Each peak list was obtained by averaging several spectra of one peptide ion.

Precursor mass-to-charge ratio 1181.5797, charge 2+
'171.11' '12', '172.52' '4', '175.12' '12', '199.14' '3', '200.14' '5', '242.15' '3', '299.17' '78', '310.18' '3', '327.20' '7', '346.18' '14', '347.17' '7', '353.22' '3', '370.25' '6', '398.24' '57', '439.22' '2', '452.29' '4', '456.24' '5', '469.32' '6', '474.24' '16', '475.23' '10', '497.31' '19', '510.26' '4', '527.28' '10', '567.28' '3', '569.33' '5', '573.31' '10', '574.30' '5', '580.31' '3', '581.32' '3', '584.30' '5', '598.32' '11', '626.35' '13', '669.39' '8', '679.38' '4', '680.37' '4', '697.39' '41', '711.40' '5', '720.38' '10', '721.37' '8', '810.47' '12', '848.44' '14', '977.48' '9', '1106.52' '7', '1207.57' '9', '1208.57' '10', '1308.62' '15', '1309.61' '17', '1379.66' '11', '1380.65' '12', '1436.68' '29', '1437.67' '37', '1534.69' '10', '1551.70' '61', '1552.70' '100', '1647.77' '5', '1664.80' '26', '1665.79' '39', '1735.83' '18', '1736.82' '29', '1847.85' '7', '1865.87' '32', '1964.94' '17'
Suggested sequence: GIQVVEAIN[+0.9840]GATTEEGAFVQGN[+0.9840]R
Certainty: 99%
Formula: C100H160N28O38
Calculated monoisotopic mass: 2361.1448 Da
Explained intensity: 66%
Order taken from the database: G1-I2, T13-A17, G21-N22
Matched peaks: 171.11 b2, 175.12 y1, 199.14 VV internal, 242.15 IQ internal, 299.17 b3, 327.20 QVV internal, 347.17 y3, 370.25 a4, 398.24 b4, 456.24 QVVE internal, 469.32 a5, 475.23 y4, 497.31 b5, 574.30 y5, 626.35 b6, 669.39 a7, 679.38 b7-H2O, 680.37 b7-NH3, 697.39 b7, 721.37 y6, 810.47 b8, 1208.57 y11, 1309.61 y12, 1380.65 y13, 1437.67 y14, 1534.69 y15-H2O, 1552.70 y15, 1647.77 y16-H2O, 1665.79 y16, 1736.82 y17, 1847.85 y18-H2O, 1865.87 y18, 1964.94 y19

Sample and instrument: The sample was obtained from Escherichia coli. Ions fragmented via HCD.